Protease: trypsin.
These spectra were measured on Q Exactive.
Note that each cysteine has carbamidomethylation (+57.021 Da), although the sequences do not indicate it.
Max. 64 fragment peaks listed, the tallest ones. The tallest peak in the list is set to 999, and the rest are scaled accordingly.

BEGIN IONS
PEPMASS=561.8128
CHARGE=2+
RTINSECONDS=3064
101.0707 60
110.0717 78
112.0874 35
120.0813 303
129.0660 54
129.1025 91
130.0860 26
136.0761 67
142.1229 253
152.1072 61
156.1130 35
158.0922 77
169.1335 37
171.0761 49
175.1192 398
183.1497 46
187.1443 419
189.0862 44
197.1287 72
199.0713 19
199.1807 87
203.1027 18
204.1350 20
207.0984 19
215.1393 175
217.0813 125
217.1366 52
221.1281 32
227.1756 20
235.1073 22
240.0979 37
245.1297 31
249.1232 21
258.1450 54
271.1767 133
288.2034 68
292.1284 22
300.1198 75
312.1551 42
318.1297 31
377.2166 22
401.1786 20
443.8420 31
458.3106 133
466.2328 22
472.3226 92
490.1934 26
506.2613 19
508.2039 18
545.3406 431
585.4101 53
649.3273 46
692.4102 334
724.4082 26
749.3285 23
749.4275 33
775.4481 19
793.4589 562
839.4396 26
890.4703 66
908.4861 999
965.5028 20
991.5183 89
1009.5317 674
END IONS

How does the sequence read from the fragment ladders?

Precursor record: m/z 561.8128 | charge 2+ | neutral mass 1121.611 Da.

Stepping through the y ions from the C-terminus, beginning from water plus a proton (19.018):
y1 175.1192: +156.1014 = R
y2 288.2034: +113.0842 = L/I
y4 458.3106: +170.1072 = perhaps A + V, or G + L/I (order unknown)
y5 545.3406: +87.0300 = S
y6 692.4102: +147.0696 = F
y7 793.4589: +101.0487 = T
y8 908.4861: +115.0272 = D
y9 1009.5317: +101.0456 = T
How far from the last y ion to MH+? 113.09 = L/I

Partial sequence: LTDTFS<170.1072>LR. I and L are not distinguished.

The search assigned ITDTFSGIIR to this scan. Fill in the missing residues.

- GI: calculated 170.106, observed 170.1072
Whole peptide: calculated 1121.608 Da, measured 1121.611.

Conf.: confident, 99%
Annotation: y(1) = 175.12, y(2) = 288.20, y(4) = 458.31, y(5) = 545.34, y(6) = 692.41, y(7) = 793.46, y(8) = 908.49, y(9) = 1009.53, b(2) = 215.14, y(1)-NH3 = 158.09, y(2)-NH3 = 271.18, y(7)-H2O = 775.45, y(8)-H2O = 890.47, y(9)-H2O = 991.52, b(2)-H2O = 197.13, b(3)-H2O = 312.16, a(2) = 187.14, internal TD-CO = 189.09, internal TD-H2O = 199.07, internal II-CO = 199.18, internal TD = 217.08, internal TF-CO = 221.13, internal II = 227.18, internal FS = 235.11, internal TF = 249.12, internal SGI = 258.15, internal FSG = 292.13, internal TDT-H2O = 300.12, internal TDT = 318.13, Imm-R-NH3 = 112.09, Imm-F = 120.08